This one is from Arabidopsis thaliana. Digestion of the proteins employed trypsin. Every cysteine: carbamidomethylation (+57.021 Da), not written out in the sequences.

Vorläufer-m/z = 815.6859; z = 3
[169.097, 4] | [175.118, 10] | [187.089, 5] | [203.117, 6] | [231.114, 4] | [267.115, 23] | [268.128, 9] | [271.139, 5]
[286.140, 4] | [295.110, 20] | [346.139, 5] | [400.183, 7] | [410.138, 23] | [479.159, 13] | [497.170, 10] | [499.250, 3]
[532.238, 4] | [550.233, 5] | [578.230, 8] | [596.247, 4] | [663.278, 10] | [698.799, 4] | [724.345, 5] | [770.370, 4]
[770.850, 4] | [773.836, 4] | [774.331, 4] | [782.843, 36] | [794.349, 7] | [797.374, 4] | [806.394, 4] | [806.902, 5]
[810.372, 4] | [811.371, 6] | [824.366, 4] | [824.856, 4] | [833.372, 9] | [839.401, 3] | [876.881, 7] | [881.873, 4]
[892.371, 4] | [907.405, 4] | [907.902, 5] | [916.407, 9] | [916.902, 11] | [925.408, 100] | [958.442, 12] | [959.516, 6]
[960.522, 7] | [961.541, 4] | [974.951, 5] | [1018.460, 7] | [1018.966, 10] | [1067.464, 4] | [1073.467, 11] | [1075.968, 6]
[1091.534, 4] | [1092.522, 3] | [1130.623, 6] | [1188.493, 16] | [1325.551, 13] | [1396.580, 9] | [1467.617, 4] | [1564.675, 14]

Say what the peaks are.
mz,ion
175.118,y1
724.345,y6
811.371,y7
958.442,y8
1073.467,y9
1188.493,y10
1325.551,y11
663.278,y11 2+
1396.580,y12
698.799,y12 2+
1467.617,y13
1564.675,y14
782.843,y14 2+
833.372,y15 2+
876.881,y16 2+
925.408,y17 2+
974.951,y18 2+
1018.460,y19 2+
1075.968,y20 2+
295.110,b2
410.138,b3
497.170,b4
596.247,b5
794.349,y7-NH3
773.836,y14-H2O 2+
774.331,y14-NH3 2+
824.366,y15-H2O 2+
824.856,y15-NH3 2+
916.407,y17-H2O 2+
916.902,y17-NH3 2+
1067.464,y20-NH3 2+
231.114,b2-CH4SO
346.139,b3-CH4SO
479.159,b4-H2O
532.238,b5-CH4SO
578.230,b5-H2O
267.115,a2
169.097,internal-PA
268.128,internal-PST-H2O
286.140,internal-PST
1018.966,y19 2+ isotope

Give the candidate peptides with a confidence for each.
1. M[Oxidation]FDSVPSTPAAHDDFSNNSFSR: 0.99

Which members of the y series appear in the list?
y1, y6, y7, y8, y9, y10, y11, y12, y13, y14, y15, y16, y17, y18, y19 and y20.

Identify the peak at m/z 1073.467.
At m/z 1073.467 the ion is y9, which denotes the last 9 residues (DFSNNSFSR), charge 1+.

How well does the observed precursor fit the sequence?
The computed m/z is 815.6852; the error is therefore +0.8 ppm.

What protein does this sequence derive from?
Calcium-binding EF hand family protein (AN1_LOCUS2300, A0A654ECX6), residues 1111 to 1132 (other genes whose proteins hold it: 4).